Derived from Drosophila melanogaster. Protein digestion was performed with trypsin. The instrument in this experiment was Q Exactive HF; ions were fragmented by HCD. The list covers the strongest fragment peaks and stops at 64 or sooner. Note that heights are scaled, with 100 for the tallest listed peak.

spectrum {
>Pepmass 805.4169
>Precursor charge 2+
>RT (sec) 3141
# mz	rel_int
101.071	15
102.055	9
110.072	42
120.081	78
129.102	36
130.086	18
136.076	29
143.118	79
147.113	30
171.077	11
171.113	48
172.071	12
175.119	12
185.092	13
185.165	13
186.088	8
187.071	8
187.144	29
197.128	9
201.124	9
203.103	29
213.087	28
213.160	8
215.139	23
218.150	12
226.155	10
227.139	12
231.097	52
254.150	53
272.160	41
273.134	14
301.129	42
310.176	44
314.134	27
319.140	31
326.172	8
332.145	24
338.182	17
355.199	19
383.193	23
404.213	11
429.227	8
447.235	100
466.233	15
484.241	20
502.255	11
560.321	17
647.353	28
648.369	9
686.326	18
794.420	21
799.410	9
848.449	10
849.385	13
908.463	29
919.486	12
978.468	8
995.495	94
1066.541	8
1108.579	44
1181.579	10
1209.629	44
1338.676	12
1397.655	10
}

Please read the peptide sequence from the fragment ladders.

With m/z 805.4169 and charge 2+, the precursor has a neutral mass of 1608.819 Da.

y series read C-terminus first; origin at water plus a proton (19.018):
y1 147.113: +128.095 = K
y2 310.176: +163.063 = Y
y3 447.235: +137.059 = H
y4 560.321: +113.086 = L/I
y5 647.353: +87.032 = S
y6 794.420: +147.067 = F
y7 908.463: +114.043 = N
y8 995.495: +87.032 = S
y9 1108.579: +113.084 = L/I
y10 1209.629: +101.050 = T
y11 1338.676: +129.047 = E
From the last y ion to the intact peptide (MH+): 271.15 = an unassigned stretch

The b ions, taken from the N-terminus, build up from a proton (1.007):
b2 171.113: +170.106 = a gap that may be A + V, or G + L/I (this step gives no order)
b3 272.160: +101.047 = T
b5 502.255: +230.095 = a gap that may be E + T, or M + V (this step gives no order)

So far the sequence reads <gap 170.106>TETLSNFSLHYK, with masses in place of the unread parts. Each L may be isoleucine.

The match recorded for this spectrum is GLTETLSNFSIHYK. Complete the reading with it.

GL weighs 170.106, for the gap of 170.106.
Peptide mass: 1608.815 Da (calculated).

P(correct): 99%
Peak identities:
102.055 → Imm-E
110.072 → Imm-H
120.081 → Imm-F
129.102 → y1-H2O
130.086 → y1-NH3
136.076 → Imm-Y
143.118 → a2
147.113 → y1
171.113 → b2
187.144 → internal LT-CO
197.128 → internal LT-H2O
201.124 → internal LS
203.103 → internal TE-CO
213.087 → internal TE-H2O
215.139 → internal LT
231.097 → internal TE
254.150 → b3-H2O
272.160 → b3
273.134 → internal HY-CO
301.129 → internal HY
310.176 → y2
314.134 → internal TET-H2O
332.145 → internal TET
338.182 → internal SIH
383.193 → b4-H2O
429.227 → y3-H2O
447.235 → y3
484.241 → b5-H2O
502.255 → b5
560.321 → y4
647.353 → y5
794.420 → y6
908.463 → y7
978.468 → y8-NH3
995.495 → y8
1108.579 → y9
1209.629 → y10
1338.676 → y11